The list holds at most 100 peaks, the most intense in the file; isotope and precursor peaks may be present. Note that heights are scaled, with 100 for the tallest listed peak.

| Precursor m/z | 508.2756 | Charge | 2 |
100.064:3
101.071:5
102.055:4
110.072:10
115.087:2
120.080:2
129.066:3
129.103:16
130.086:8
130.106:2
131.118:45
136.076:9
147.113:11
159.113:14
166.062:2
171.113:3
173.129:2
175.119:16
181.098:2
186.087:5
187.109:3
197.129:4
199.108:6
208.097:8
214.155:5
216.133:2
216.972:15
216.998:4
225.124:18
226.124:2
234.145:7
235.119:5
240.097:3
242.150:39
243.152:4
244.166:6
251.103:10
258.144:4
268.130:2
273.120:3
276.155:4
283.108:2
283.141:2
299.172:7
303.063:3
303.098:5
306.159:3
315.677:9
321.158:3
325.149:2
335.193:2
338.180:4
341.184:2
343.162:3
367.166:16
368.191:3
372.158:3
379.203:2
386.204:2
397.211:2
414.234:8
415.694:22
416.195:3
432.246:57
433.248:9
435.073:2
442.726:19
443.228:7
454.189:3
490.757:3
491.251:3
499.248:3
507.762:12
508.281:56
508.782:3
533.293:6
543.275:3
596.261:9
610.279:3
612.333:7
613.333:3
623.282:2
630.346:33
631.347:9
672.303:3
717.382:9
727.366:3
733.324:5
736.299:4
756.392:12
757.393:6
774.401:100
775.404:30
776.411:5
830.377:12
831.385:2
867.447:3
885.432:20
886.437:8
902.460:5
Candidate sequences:
1) LQGSPTPTSK (prob. 0.99)
Mods: none
Chemical formula: C43H74N12O16
Calculated mass: 1014.5346 Da
Precursor error: +2.0 ppm
Backbone bonds with an ion: 9 of 9
Stretches of unproven order: none
Identified fragments:
  147.113 y1
  234.145 y2
  335.193 y3
  432.246 y4
  533.293 y5
  630.346 y6
  315.677 y6^2
  717.382 y7
  774.401 y8
  902.460 y9
  242.150 b2
  299.172 b3
  386.204 b4
  129.103 y1-H2O
  130.086 y1-NH3
  216.133 y2-H2O
  414.234 y4-H2O
  258.144 y5-H2O^2
  612.333 y6-H2O
  756.392 y8-H2O
  885.432 y9-NH3
  442.726 y9-H2O^2
  225.124 b2-NH3
  368.191 b4-H2O
  214.155 a2
  171.113 int(PT-CO)
  181.098 int(PT-H2O)
  186.087 int(QG)
  199.108 int(PT)
  273.120 int(QGS)
  343.162 int(GSPT)
  397.211 int(PTPT)
  101.071 Imm-Q
  130.106 y1-H2O+i
  243.152 b2+i
  433.248 y4+i
  443.228 y9-H2O^2+i
  613.333 y6-H2O+i
  631.347 y6+i
  757.393 y8-H2O+i
  775.404 y8+i
  776.411 y8+2i
  886.437 y9-NH3+i

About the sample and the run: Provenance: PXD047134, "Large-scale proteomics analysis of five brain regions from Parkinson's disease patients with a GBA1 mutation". organism=Homo sapiens. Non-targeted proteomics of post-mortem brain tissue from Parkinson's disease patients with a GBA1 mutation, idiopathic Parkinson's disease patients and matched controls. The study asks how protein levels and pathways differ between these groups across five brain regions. Proteolysis was carried out with trypsin. Peptides were fragmented with HCD and the spectra were recorded on Q Exactive HF.